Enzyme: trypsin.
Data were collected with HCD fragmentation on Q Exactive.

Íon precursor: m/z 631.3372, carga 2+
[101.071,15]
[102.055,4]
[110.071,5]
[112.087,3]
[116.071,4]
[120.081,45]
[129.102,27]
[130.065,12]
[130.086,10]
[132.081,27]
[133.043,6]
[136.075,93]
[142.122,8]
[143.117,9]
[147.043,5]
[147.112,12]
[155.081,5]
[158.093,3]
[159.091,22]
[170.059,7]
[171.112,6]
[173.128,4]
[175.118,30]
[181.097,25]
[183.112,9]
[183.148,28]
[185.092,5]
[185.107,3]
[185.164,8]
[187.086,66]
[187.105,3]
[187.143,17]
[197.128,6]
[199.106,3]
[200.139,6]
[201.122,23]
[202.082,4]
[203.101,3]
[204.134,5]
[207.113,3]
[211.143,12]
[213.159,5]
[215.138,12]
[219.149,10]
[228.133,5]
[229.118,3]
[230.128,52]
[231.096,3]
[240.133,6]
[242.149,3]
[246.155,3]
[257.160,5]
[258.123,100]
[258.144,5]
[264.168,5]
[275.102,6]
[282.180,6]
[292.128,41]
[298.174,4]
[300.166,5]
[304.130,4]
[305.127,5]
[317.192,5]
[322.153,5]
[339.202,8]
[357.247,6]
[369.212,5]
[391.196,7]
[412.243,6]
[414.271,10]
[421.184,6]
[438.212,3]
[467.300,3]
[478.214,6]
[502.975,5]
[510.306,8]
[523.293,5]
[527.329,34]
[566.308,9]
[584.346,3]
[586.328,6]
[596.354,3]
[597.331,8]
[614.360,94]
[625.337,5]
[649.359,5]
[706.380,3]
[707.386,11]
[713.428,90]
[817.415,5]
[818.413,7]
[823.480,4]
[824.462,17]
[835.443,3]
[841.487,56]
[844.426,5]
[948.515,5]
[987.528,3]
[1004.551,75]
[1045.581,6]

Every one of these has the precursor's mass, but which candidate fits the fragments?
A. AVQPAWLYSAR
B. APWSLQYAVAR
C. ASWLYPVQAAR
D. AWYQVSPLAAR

D, namely AWYQVSPLAAR. b and y ions matched: 3 for A, 3 for B, 4 for C and 11 for D.

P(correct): 99%
Fragment matches: {"175.118": "y1", "246.155": "y2", "317.192": "y3", "527.329": "y5", "264.168": "y5^2", "614.360": "y6", "713.428": "y7", "841.487": "y8", "1004.551": "y9", "258.123": "b2", "421.184": "b3", "158.093": "y1-NH3", "300.166": "y3-NH3", "510.306": "y5-NH3", "596.354": "y6-H2O", "597.331": "y6-NH3", "823.480": "y8-H2O", "824.462": "y8-NH3", "412.243": "y8-H2O^2", "987.528": "y9-NH3", "230.128": "a2", "183.148": "int PL-CO", "185.092": "int SP", "200.139": "int QV-CO", "211.143": "int PL", "228.133": "int QV", "282.180": "int PLA", "292.128": "int YQ", "298.174": "int SPL", "369.212": "int SPLA", "391.196": "int YQV", "101.071": "immonium Q", "112.087": "immonium R-NH3", "136.075": "immonium Y", "159.091": "immonium W"}